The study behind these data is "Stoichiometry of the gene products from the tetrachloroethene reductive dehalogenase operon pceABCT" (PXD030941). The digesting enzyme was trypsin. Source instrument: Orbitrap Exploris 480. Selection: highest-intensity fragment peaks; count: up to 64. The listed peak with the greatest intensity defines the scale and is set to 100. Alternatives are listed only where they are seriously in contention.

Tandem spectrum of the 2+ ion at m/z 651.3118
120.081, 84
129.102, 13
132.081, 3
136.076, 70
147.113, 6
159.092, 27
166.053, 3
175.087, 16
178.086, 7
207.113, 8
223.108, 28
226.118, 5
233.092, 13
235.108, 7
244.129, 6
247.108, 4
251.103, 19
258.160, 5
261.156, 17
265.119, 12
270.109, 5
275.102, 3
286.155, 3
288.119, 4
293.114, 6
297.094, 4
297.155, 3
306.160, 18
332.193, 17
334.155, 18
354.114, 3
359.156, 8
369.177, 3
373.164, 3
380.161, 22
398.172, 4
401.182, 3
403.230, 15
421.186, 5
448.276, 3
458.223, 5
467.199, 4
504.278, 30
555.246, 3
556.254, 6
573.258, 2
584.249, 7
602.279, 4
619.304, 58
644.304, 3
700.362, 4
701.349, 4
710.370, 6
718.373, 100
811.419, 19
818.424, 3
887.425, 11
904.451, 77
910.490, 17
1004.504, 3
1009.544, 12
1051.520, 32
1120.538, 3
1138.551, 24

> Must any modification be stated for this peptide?
No reportable modification.

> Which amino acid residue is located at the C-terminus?
Residue: lysine (K).

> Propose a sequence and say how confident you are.
YSFWVDTAANK
Assignment confidence: 99%

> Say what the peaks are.
147.113 is y1; 261.156 is y2; 332.193 is y3; 403.230 is y4; 504.278 is y5; 619.304 is y6; 718.373 is y7; 904.451 is y8; 1051.520 is y9; 1138.551 is y10; 251.103 is b2; 398.172 is b3; 584.249 is b4; 129.102 is y1-H2O; 244.129 is y2-NH3; 602.279 is y6-NH3; 700.362 is y7-H2O; 701.349 is y7-NH3; 887.425 is y8-NH3; 1120.538 is y10-H2O; 233.092 is b2-H2O; 380.161 is b3-H2O; 223.108 is a2; 556.254 is a4; 207.113 is internal SF-CO; 235.108 is internal SF; 258.160 is internal WV-CO; 270.109 is internal DTA-H2O; 286.155 is internal WV; 288.119 is internal DTA; 306.160 is internal FW-CO; 334.155 is internal FW; 359.156 is internal DTAA; 401.182 is internal WVD; 421.186 is internal SFW; 120.081 is imm. F; 136.076 is imm. Y; 159.092 is imm. W